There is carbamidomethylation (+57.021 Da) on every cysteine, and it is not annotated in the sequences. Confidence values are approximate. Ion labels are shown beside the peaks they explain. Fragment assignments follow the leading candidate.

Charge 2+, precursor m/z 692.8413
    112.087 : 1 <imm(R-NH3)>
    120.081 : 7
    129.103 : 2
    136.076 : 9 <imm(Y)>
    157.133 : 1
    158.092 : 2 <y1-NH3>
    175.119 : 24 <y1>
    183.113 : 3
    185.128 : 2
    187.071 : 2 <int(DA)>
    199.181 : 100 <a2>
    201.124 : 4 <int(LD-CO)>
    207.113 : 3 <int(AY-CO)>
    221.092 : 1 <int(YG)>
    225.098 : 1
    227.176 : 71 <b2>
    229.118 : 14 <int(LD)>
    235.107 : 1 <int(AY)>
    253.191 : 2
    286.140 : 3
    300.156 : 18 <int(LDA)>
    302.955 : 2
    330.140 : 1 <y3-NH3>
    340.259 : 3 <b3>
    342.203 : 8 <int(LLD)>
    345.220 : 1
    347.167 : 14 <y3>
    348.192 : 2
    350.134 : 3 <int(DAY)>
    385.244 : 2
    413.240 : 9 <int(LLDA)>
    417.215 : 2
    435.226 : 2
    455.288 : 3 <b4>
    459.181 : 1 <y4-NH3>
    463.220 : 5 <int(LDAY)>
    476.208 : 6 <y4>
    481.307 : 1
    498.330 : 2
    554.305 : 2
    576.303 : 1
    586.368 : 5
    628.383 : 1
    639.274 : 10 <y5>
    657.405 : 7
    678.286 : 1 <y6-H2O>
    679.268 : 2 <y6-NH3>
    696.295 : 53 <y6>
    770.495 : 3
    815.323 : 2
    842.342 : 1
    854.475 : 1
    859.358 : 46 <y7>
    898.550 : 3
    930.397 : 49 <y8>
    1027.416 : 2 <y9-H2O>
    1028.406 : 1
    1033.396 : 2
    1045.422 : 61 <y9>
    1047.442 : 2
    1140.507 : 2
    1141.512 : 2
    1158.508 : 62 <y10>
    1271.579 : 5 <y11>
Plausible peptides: {"LLLDAYGYEGDR": "99%"}
Chemical formula: C62H93N15O21
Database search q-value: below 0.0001
Precursor neutral mass: 1383.668 Da
Likely interfering peptide: SHSVDSSDM[Oxidation]AFQIAGGLALR (3+, m/z 693.34): 225.098 b2, 586.368 y6, 657.405 y7, 898.550 y9, 1033.396 b10

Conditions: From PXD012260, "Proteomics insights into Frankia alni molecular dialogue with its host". The analysed material came from Frankia alni ACN14a. Experimental condition: strain: ACN14a. Protease for the digest: trypsin. Spectra were acquired on Q Exactive.